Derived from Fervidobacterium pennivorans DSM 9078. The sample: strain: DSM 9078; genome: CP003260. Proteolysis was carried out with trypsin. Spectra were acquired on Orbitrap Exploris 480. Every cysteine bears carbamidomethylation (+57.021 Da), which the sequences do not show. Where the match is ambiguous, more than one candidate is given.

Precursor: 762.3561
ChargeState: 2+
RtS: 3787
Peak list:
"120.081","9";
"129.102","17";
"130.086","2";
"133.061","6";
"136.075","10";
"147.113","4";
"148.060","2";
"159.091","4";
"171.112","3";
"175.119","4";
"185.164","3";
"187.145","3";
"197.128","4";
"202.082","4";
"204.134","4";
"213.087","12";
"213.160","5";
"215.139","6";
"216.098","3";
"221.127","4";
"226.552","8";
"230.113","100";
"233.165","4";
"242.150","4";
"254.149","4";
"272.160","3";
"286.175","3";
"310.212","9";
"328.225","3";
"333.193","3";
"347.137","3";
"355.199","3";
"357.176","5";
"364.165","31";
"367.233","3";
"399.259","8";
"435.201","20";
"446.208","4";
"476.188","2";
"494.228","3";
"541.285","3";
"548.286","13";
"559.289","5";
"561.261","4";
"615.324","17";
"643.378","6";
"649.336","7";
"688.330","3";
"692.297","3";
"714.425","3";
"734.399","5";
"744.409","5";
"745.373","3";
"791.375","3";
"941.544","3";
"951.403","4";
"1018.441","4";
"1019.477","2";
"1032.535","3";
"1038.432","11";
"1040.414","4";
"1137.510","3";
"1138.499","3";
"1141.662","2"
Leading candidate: VIMSQEQSDYIPN 99%
Mods: none | Precursor mass error: +0.2 ppm | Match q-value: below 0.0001 | From protein: ABC-type transport system, periplasmic component/surface lipoprotein (Ferpe_0004, H9U9H4) | Residues: 57-69 | Species: Fervidobacterium pennivorans | Precursor neutral mass: 1522.698 Da | Order not shown by the fragments: V1-I2, M3-Q5, Q7-D9, Y10-I11
Annotation: y1 (133.061), y2 (230.113), b2 (213.160), b5 (559.289), b6 (688.330), b9 (1018.441), y2-NH3 (213.087), b5-H2O (541.285), a2 (185.164), int. MSQ (347.137), Imm-Y (136.075)